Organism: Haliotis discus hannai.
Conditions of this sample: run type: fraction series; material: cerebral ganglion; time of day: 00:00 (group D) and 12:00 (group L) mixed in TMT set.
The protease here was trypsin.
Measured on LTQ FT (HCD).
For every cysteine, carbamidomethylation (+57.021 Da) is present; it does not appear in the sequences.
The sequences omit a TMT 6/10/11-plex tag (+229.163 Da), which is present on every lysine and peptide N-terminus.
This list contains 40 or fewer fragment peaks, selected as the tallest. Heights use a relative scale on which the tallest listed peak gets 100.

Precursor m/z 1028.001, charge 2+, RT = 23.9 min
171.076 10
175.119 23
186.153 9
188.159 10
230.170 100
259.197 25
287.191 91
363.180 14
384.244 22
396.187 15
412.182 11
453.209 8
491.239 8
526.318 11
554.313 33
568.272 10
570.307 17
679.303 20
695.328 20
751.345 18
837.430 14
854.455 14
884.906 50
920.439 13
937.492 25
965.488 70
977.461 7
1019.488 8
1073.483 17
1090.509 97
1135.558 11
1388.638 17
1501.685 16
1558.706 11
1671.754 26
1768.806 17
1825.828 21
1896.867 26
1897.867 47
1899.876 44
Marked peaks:
intact tag: 230.170
y10: 1090.509
b1: 287.191
b8: 965.488
y17^2: 884.906
b4: 554.313
y16: 1671.754
a8: 937.492
a1: 259.197
y1: 175.119
b2: 384.244
y6: 695.328
y14^2: 751.345
y13: 1388.638
y10-NH3: 1073.483
y17: 1768.806
y14: 1501.685
int. QP[+15.9949]GP: 396.187
b7: 837.430
y3: 363.180
y8: 920.439
b10: 1135.558
y15: 1558.706
a4: 526.318
int. P[+15.9949]P[+15.9949]GQ: 412.182
int. P[+15.9949]G: 171.076
y4: 491.239
prec-NH3^2: 1019.488
int. P[+15.9949]GPQG: 453.209
y9: 977.461
Possible identities:
* GPP[+15.9949]GP[+15.9949]P[+15.9949]GQP[+15.9949]GPQGFQGMR: fair
Precursor neutral mass: 2053.987 Da